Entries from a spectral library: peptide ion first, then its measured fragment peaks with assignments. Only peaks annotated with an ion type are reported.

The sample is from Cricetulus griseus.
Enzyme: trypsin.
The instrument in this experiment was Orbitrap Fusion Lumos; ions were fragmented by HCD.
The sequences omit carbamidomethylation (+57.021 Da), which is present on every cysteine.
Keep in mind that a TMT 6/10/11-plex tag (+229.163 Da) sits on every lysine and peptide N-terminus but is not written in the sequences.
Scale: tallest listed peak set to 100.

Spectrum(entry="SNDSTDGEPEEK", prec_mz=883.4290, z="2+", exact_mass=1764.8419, ions=[
    (227.103,4,"internal EP"),
    (230.170,82,"intact tag"),
    (289.207,7,"a1"),
    (317.203,14,"b1"),
    (356.146,5,"internal EPE"),
    (376.277,28,"y1"),
    (431.245,8,"b2"),
    (505.320,28,"y2"),
    (546.273,65,"b3"),
    (633.305,9,"b4"),
    (634.363,6,"y3"),
    (706.358,5,"a5"),
    (713.403,3,"y4-H2O"),
    (731.415,100,"y4"),
    (734.353,9,"b5"),
    (831.370,3,"b6-H2O"),
    (832.353,5,"b6-NH3"),
    (849.380,55,"b6"),
    (860.458,4,"y5"),
    (874.424,10,"precursor-H2O++"),
    (888.393,3,"b7-H2O"),
    (899.467,3,"y6-H2O"),
    (906.401,18,"b7"),
    (917.479,45,"y6"),
    (1007.450,22,"a8"),
    (1017.432,3,"b8-H2O"),
    (1018.420,3,"b8-NH3"),
    (1032.507,7,"y7"),
    (1035.444,46,"b8"),
    (1133.555,7,"y8"),
    (1220.587,17,"y9"),
    (1233.548,3,"a10"),
    (1261.539,10,"b10"),
    (1390.584,7,"b11")
])
How sure: 99%

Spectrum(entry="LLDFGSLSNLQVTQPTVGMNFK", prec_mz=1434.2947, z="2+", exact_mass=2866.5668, ions=[
    (199.108,5,"internal PT"),
    (230.171,87,"intact tag"),
    (315.260,23,"a1"),
    (343.255,41,"b1"),
    (376.277,28,"y1"),
    (428.344,7,"a2"),
    (456.338,27,"b2"),
    (523.346,20,"y2"),
    (571.366,100,"b3"),
    (637.387,22,"y3"),
    (690.441,6,"a4"),
    (718.435,16,"b4"),
    (768.430,10,"y4"),
    (775.456,18,"b5"),
    (825.451,42,"y5"),
    (834.492,12,"a6"),
    (844.478,10,"b6-H2O"),
    (862.488,47,"b6"),
    (924.519,14,"y6"),
    (947.581,6,"a7"),
    (957.561,5,"b7-H2O"),
    (975.573,15,"b7"),
    (1044.597,10,"b8-H2O"),
    (1062.604,10,"b8"),
    (1104.609,7,"y8-H2O"),
    (1122.619,45,"y8"),
    (1158.638,7,"b9-H2O"),
    (1176.648,30,"b9"),
    (1232.670,5,"y9-H2O"),
    (1233.654,9,"y9-NH3"),
    (1261.738,6,"a10"),
    (1289.737,11,"b10"),
    (1290.732,15,"b10 M+1"),
    (1334.687,4,"y10-NH3"),
    (1351.728,13,"y10"),
    (1400.773,4,"b11-NH3"),
    (1417.790,15,"b11"),
    (1450.791,5,"y11"),
    (1516.859,7,"b12"),
    (1517.865,9,"b12 M+1"),
    (1578.862,4,"y12")
])
How sure: 99%